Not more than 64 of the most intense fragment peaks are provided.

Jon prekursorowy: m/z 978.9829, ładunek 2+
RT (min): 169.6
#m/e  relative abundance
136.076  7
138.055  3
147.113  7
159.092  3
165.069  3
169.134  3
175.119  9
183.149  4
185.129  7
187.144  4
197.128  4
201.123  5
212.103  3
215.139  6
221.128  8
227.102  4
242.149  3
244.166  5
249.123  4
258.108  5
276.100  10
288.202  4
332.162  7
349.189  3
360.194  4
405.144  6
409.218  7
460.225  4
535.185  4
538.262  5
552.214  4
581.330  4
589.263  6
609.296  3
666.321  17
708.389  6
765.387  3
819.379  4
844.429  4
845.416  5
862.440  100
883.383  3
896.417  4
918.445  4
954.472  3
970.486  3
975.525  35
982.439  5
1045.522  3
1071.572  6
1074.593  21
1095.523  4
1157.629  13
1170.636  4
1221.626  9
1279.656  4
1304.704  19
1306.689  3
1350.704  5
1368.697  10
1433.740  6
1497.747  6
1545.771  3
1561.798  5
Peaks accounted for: y1 at 175.12; y3 at 409.22; y4 at 538.26; y5 at 609.30; y6 at 666.32; y7 at 765.39; y8 at 862.44; y9 at 975.53; y10 at 1074.59; y11 at 1221.63; y12 at 1368.70; y13 at 1497.75; b2 at 185.13; b3 at 332.16; b4 at 460.23; b5 at 589.26; b8 at 982.44; b9 at 1095.52; y8-18 at 844.43; y8-17 at 845.42; y11-64 at 1157.63; y12-64 at 1304.70; y12-18 at 1350.70; y13-64 at 1433.74; y14-64 at 1561.80; internal PV-28 at 169.13; internal PV at 197.13; internal QE at 258.11; internal M[Oxidation]Q at 276.10; internal M[Oxidation]VL at 360.19; internal M[Oxidation]QE at 405.14; internal M[Oxidation]QEF at 552.21
What it could be: {"LAM[Oxidation]QEFM[Oxidation]VLPVGAESFR": "99%"}
Modified residues: oxidation on M3 and oxidation on M7
Chemical formula: C87H137N21O26S2
Explained intensity: 72%
Backbone bonds with an ion: 14 of 16
Protein match: phosphopyruvate hydratase (eno2, Q6GQM9)
Protein positions: 163-179
Taxon: Danio rerio
Order not shown by the fragments: L1-A2, S15-F16

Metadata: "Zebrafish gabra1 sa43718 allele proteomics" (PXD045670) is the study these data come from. Taxonomy: Danio rerio. Sample conditions: material: whole brain homogenate. The peptides result from digestion with trypsin. Spectra from Q Exactive.